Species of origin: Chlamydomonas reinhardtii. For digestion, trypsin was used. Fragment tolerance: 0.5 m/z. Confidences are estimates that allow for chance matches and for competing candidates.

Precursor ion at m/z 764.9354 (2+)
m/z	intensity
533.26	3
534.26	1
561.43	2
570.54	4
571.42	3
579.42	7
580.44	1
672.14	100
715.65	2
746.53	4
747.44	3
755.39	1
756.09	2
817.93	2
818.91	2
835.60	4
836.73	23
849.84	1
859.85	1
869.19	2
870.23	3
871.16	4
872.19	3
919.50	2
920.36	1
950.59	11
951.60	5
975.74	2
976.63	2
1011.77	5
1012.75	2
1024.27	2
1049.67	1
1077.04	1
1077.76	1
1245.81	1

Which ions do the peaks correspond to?
950.59	y9
672.14	y13 2+
579.42	b6
919.50	b9
835.60	y8-H2O
836.73	y8-NH3
580.44	b6 13C
920.36	b9 13C
951.60	y9 13C

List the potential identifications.
VSPPVVPGWGPLPAR
Estimated confidence: almost certain, 99%